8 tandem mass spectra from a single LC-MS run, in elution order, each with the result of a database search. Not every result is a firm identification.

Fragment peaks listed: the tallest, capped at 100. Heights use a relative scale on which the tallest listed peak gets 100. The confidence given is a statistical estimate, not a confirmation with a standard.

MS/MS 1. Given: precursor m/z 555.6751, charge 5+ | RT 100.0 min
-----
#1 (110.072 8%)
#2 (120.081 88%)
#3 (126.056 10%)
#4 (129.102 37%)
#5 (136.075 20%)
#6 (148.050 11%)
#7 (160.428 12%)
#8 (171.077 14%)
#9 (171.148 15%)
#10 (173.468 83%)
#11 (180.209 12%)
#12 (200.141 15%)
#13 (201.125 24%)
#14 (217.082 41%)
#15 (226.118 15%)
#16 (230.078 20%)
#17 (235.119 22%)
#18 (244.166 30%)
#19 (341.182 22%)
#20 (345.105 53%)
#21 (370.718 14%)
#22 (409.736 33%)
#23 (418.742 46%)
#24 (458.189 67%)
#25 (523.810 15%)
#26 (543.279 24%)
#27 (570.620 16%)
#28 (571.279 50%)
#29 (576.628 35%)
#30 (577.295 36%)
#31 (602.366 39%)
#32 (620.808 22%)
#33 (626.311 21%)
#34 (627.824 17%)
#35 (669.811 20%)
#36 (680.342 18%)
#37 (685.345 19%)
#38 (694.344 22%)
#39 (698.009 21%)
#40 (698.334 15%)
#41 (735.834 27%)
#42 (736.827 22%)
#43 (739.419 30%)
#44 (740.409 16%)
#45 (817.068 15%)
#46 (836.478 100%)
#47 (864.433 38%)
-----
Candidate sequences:
- INDDLISEFPDKFGSC[Carboxymethyl]VPHTTRPK (90%)
Matched intensity: 66%; Precursor neutral mass: 2773.339 Da
Peak labels:
  244.17 y2 +PK
  602.37 y5 +TTR
  739.42 y6 +H
  836.48 y7 +P
  418.74 y7^2
  620.81 y11^2
  864.43 y15^2
  576.63 y15^3
  458.19 b4
  571.28 b5 +L
  694.34 b12^2
  129.10 y1-H2O
  409.74 y7-H2O^2
  685.35 b12-H2O^2
  200.14 a2
  543.28 a5
  201.13 IS internal
  217.08 SE internal
  230.08 ND internal
  235.12 PH internal
  341.18 PDK internal
  345.11 NDD internal
  110.07 imm H
  120.08 imm F

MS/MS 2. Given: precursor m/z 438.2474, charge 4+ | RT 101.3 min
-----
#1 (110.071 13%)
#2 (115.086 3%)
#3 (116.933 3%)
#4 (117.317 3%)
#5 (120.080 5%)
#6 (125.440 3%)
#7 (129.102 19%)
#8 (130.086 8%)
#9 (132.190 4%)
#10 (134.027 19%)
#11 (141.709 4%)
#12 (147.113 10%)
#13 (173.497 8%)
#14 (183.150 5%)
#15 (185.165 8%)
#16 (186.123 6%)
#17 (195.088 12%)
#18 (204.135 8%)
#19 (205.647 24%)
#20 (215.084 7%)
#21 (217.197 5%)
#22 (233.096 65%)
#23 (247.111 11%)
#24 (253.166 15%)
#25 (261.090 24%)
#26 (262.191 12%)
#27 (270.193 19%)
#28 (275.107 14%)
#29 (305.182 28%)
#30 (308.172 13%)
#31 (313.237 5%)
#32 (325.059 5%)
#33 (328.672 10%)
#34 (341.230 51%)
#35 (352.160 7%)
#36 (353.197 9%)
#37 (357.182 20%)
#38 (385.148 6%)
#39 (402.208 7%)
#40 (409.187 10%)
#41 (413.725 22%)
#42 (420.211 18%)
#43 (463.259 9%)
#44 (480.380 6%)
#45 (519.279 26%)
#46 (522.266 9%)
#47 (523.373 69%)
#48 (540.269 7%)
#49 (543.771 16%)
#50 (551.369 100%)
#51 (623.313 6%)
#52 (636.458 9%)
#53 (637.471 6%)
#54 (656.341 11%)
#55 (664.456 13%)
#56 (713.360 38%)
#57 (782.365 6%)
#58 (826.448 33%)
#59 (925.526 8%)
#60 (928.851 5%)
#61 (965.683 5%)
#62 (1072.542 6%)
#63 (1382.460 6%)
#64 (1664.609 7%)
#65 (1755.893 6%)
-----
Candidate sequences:
- LRAPIIC[Carboxymethyl]VLGHVDTGK (99%)
Matched intensity: 78%; Species: Homo sapiens; Precursor neutral mass: 1748.960 Da
Peak labels:
  147.11 y1 +K
  204.14 y2 +G
  305.18 y3 +T
  420.21 y4 +D
  519.28 y5 +V
  656.34 y6 +H
  328.67 y6^2
  713.36 y7 +G
  357.18 y7^2
  826.45 y8 +L
  413.73 y8^2
  925.53 y9 +V
  463.26 y9^2
  543.77 y10^2 +C[Carboxymethyl]
  270.19 b2 +LR
  341.23 b3 +A
  551.37 b5 +PI
  664.46 b6 +I
  129.10 y1-H2O
  130.09 y1-NH3
  186.12 y2-H2O
  253.17 b2-NH3
  313.24 a3
  523.37 a5
  636.46 a6
  195.09 GH internal
  233.10 C[Carboxymethyl]V-CO internal
  247.11 IC[Carboxymethyl]-CO internal
  261.09 C[Carboxymethyl]V internal
  275.11 IC[Carboxymethyl] internal
  308.17 LGH internal
  352.16 HVD internal
  409.19 GHVD internal
  110.07 imm H

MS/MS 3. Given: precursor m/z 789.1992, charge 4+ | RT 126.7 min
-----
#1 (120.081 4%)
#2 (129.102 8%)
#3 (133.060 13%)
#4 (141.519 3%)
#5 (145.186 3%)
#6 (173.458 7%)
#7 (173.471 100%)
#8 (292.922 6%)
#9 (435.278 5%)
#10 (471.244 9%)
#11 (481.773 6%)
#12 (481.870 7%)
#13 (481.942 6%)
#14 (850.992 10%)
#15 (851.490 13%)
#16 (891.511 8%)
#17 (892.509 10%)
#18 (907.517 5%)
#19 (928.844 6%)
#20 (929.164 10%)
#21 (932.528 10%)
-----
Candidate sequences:
- LIAHAGSLTNLAKYPASTVQILGAEKALFR (60%)
Precursor neutral mass: 3152.768 Da
Peak labels:
  891.51 y8
  850.99 y16^2
  932.53 y17^2 +Y
  435.28 b4
  120.08 imm F
  851.49 y16^2 isotope
  892.51 y8 isotope

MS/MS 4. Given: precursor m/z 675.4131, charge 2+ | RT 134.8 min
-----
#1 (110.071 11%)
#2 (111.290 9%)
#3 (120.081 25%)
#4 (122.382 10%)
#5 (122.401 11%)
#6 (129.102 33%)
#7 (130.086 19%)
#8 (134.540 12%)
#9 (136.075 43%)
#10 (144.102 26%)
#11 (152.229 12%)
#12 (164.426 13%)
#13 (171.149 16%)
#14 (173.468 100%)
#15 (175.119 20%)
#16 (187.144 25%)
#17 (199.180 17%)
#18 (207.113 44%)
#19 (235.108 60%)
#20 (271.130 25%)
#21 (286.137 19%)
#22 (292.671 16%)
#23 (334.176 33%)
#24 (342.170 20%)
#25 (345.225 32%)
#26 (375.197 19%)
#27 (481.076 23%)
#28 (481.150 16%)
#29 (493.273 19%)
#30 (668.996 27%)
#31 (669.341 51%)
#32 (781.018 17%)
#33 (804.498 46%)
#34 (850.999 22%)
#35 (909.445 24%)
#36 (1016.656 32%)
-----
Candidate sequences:
- AYVVLGQFLVLK (65%)
Precursor neutral mass: 1348.812 Da
Peak labels:
  804.50 y7
  1016.66 y9 +VL
  235.11 b2 +AY
  334.18 b3 +V
  129.10 y1-H2O
  130.09 y1-NH3
  207.11 a2
  120.08 imm F
  136.08 imm Y

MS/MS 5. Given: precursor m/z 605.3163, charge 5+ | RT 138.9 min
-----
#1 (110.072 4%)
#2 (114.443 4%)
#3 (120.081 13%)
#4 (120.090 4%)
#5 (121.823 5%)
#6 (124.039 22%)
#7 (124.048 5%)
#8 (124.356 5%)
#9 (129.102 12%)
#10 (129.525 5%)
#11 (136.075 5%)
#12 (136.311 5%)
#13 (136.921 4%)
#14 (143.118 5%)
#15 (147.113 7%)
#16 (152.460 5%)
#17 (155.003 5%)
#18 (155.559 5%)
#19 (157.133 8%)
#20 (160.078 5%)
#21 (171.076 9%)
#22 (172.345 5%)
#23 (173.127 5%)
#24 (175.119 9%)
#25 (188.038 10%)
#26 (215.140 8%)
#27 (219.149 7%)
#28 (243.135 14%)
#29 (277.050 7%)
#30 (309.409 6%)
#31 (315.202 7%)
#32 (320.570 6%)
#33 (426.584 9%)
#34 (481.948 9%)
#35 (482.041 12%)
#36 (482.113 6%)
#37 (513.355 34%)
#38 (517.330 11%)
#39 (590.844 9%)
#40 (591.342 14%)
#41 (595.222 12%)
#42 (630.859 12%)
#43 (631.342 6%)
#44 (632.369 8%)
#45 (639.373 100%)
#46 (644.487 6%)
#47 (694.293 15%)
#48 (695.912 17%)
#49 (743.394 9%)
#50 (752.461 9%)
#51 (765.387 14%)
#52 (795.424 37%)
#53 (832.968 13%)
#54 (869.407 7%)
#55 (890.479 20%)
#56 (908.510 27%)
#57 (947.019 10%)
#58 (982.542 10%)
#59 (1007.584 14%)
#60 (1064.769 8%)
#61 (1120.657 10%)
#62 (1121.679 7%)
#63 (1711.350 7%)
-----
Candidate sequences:
- DGNASGTTLLEALDC[Carboxymethyl]ILPPTRPTDKPLR (90%)
Matched intensity: 36%; Precursor neutral mass: 3021.545 Da
Peak labels:
  175.12 y1 +R
  513.36 y4 +KPL
  590.84 y10^2
  639.37 y11^2 +P
  426.58 y11^3
  695.91 y12^2 +L
  752.46 y13^2 +I
  832.97 y14^2 +C[Carboxymethyl]
  890.48 y15^2 +D
  947.02 y16^2 +L
  982.54 y17^2 +A
  630.86 y11-NH3^2

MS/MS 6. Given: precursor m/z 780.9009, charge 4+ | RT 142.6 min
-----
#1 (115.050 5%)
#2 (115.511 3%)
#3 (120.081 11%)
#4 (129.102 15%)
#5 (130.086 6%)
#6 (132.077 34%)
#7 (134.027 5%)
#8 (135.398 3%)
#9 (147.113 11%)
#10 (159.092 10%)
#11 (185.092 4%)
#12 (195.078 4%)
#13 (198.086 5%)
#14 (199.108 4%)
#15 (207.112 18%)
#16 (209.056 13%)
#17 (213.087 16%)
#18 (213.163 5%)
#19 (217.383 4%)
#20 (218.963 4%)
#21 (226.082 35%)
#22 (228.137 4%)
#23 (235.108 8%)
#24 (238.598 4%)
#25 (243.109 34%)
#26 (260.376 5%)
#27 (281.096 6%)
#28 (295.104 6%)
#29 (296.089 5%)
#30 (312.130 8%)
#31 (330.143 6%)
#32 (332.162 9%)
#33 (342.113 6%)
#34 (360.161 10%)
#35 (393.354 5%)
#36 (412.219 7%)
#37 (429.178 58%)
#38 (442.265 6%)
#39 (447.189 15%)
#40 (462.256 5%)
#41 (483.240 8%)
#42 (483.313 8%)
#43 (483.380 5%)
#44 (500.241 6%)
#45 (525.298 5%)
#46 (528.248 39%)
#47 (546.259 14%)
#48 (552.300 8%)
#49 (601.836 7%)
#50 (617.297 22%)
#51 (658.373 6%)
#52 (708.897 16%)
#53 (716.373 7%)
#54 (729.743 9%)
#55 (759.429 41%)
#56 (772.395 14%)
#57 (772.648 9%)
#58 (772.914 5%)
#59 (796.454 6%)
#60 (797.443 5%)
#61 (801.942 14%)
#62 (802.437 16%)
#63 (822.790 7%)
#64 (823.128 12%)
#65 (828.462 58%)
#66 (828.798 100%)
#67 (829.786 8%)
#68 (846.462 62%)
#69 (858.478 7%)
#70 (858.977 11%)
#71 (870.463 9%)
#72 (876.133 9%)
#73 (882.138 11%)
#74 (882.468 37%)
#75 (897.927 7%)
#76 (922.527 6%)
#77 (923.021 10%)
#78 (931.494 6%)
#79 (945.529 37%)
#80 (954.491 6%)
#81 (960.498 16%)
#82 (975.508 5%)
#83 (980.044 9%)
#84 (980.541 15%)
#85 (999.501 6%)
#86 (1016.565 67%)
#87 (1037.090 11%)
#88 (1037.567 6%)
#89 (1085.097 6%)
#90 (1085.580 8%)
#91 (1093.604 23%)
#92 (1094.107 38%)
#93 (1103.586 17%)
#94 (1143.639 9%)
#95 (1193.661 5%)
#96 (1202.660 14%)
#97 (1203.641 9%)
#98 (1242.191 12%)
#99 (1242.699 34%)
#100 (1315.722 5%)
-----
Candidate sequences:
- NQSFC[Carboxymethyl]PTVNLDKLWTLVSEQTRVNAAK (99%)
Matched intensity: 47%; Species: Homo sapiens; Precursor neutral mass: 3119.574 Da
Peak labels:
  147.11 y1 +K
  1016.57 y9
  1103.59 y10 +S
  552.30 y10^2
  1202.66 y11 +V
  601.84 y11^2
  1315.72 y12 +L
  658.37 y12^2
  708.90 y13^2 +T
  801.94 y14^2 +W
  858.48 y15^2 +L
  922.53 y16^2 +K
  980.04 y17^2 +D
  1093.60 y19^2 +NL
  1193.66 y21^2 +TV
  1242.19 y22^2 +P
  828.46 y22^3
  882.14 y23^3 +C[Carboxymethyl]
  243.11 b2 +NQ
  330.14 b3 +S
  129.10 y1-H2O
  130.09 y1-NH3
  1085.58 y10-H2O
  1085.10 y19-NH3^2
  226.08 b2-NH3
  312.13 b3-H2O
  412.22 PTVN internal
  120.08 imm F
  159.09 imm W
  802.44 y14^2 isotope
  828.80 y22^3 isotope
  858.98 y15^2 isotope
  923.02 y16^2 isotope
  980.54 y17^2 isotope
  1094.11 y19^2 isotope
  1242.70 y22^2 isotope

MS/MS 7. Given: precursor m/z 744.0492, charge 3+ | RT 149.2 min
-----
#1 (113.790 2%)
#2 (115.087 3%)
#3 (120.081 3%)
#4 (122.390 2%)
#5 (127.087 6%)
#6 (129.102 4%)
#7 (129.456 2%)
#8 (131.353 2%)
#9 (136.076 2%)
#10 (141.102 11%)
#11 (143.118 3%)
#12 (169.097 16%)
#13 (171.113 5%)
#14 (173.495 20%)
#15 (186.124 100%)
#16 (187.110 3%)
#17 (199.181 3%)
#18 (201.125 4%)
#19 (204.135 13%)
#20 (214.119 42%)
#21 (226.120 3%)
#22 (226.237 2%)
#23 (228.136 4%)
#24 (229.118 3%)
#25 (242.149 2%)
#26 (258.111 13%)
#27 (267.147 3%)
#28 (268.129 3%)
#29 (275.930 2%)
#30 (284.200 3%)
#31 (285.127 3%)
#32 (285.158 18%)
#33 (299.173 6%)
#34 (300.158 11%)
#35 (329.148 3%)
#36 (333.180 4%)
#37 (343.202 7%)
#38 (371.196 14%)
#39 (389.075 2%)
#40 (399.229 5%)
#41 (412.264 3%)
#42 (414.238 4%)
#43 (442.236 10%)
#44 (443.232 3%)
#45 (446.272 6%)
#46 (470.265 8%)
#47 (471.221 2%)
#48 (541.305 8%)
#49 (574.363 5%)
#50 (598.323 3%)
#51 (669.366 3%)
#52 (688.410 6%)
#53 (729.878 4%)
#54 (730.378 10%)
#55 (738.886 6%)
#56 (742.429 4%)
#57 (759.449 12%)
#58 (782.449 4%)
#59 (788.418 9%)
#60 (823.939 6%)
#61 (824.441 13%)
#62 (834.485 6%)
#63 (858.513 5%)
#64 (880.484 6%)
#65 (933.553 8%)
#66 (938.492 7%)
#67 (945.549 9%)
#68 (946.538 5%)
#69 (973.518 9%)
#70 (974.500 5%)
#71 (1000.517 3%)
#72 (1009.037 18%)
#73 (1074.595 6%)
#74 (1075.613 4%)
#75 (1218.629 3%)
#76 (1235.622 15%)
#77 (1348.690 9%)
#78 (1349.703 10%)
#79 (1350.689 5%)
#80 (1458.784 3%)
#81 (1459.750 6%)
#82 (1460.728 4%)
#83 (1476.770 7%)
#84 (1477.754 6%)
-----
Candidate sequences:
- NVAADIAVQLC[Carboxymethyl]ESVANKLEGK (99%)
Matched intensity: 65%; Species: Homo sapiens; Precursor neutral mass: 2229.126 Da
Peak labels:
  204.14 y2 +GK
  333.18 y3 +E
  446.27 y4 +L
  574.36 y5 +K
  688.41 y6 +N
  759.45 y7 +A
  858.51 y8 +V
  945.55 y9 +S
  1074.60 y10 +E
  1235.62 y11 +C[Carboxymethyl]
  1348.69 y12 +L
  1476.77 y13 +Q
  738.89 y13^2
  788.42 y14^2 +V
  823.94 y15^2 +A
  880.48 y16^2 +I
  973.52 y18^2 +AD
  1009.04 y19^2 +A
  214.12 b2 +NV
  285.16 b3 +A
  471.22 b5 +AD
  187.11 y2-NH3
  742.43 y7-NH3
  1459.75 y13-NH3
  729.88 y13-H2O^2
  730.38 y13-NH3^2
  1000.52 y19-NH3^2
  267.15 b3-H2O
  268.13 b3-NH3
  186.12 a2
  443.23 a5
  228.14 VQ internal
  258.11 AAD internal
  284.20 IAV internal
  299.17 AVQ internal
  300.16 ADI internal
  371.20 AADI internal
  399.23 DIAV internal
  412.26 IAVQ internal
  1349.70 y12 isotope

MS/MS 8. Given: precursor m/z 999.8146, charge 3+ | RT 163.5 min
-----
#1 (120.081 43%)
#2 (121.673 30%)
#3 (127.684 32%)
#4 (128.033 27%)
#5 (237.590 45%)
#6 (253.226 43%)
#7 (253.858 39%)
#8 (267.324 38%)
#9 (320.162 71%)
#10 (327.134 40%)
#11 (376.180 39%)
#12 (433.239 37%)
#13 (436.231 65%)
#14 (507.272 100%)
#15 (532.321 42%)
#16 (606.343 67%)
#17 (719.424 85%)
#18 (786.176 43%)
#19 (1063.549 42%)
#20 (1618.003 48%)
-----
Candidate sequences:
- ITAFVPNDGC[Carboxymethyl]LNFIEENDEVLVAGFGR (60%)
Precursor neutral mass: 2996.422 Da
Peak labels:
  436.23 y4
  507.27 y5 +A
  606.34 y6 +V
  719.42 y7 +L
  433.24 b4
  532.32 b5 +V
  320.16 TAF internal
  327.13 PND internal
  120.08 imm F

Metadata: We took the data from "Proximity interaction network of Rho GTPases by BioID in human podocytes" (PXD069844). The sample material stems from Homo sapiens. Recorded for this sample: material: immortalized podocytes, streptavidin pulldown. The peptides result from digestion with trypsin. The data come from Orbitrap Fusion.